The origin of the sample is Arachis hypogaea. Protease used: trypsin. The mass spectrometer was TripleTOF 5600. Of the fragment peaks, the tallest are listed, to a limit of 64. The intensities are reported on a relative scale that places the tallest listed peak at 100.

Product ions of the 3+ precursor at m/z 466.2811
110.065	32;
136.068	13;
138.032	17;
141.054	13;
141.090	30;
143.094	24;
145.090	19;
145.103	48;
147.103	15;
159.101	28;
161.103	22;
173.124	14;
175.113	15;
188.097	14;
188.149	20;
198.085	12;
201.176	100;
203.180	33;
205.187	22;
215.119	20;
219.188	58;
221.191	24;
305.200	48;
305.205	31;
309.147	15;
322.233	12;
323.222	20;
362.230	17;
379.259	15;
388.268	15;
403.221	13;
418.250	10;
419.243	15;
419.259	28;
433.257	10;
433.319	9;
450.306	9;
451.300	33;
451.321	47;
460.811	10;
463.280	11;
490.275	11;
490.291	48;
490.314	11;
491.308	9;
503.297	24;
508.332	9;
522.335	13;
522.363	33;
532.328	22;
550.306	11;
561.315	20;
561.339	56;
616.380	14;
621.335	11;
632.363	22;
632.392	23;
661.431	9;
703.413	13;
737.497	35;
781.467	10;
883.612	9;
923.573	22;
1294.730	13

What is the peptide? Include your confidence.
(+304.21)-GQAAATAAK(+304.21), 99%

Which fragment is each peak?
561.34 = b3, 490.29 = b2, 451.32 = y1, 522.36 = y2, 632.36 = b4, 362.23 = b1, 703.41 = b5

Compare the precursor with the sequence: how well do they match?
The m/z calculates to 466.2838, so the error is -5.8 ppm.